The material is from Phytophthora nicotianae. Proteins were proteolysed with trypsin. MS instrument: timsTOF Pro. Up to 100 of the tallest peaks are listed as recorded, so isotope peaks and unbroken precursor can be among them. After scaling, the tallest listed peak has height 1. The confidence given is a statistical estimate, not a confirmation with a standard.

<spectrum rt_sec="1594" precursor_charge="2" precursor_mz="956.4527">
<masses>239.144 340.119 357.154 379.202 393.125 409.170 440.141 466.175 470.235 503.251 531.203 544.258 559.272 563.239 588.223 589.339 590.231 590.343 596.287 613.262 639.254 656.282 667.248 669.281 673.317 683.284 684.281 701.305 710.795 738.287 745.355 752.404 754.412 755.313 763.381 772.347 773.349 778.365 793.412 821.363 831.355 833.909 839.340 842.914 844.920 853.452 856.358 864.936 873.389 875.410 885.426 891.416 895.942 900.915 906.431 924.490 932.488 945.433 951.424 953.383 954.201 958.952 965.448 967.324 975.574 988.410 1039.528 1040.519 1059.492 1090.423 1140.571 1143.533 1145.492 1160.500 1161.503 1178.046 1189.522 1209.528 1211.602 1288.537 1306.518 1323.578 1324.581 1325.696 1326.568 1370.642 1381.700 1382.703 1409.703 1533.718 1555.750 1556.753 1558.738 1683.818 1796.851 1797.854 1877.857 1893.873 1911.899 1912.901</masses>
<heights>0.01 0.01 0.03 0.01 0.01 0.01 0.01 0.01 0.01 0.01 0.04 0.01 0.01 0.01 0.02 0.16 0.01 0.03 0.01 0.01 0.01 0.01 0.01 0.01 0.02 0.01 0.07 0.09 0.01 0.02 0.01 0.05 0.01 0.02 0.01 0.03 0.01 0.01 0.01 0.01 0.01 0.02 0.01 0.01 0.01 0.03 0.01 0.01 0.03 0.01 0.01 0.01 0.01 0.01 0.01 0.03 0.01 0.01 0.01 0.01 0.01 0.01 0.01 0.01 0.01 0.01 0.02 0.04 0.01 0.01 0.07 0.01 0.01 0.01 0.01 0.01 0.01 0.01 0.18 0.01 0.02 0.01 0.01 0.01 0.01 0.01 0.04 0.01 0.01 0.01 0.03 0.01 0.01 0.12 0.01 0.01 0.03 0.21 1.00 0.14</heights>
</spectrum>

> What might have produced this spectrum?
NNQC[Propionamide]GIATDATYPIMTK
P(correct): 0.90

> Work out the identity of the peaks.
m/z 357.154: b3
m/z 379.202: y3
m/z 531.203: b4
m/z 588.223: b5
m/z 589.339: y5
m/z 590.343: y5 isotope
m/z 683.284: b6-H2O
m/z 684.281: b6-NH3
m/z 701.305: b6
m/z 752.404: y6
m/z 755.313: b7-NH3
m/z 772.347: b7
m/z 773.349: b7 isotope
m/z 833.909: y15-NH3++
m/z 853.452: y7
m/z 856.358: b8-NH3
m/z 873.389: b8
m/z 924.490: y8
m/z 988.410: b9
m/z 1039.528: y9
m/z 1140.571: y10
m/z 1160.500: b11
m/z 1161.503: b11 isotope
m/z 1211.602: y11
m/z 1323.578: b12
m/z 1324.581: b12 isotope
m/z 1381.700: y13
m/z 1382.703: y13 isotope
m/z 1533.718: b14
m/z 1555.750: y14
m/z 1556.753: y14 isotope
m/z 1683.818: y15
m/z 1911.899: precursor
m/z 1912.901: precursor isotope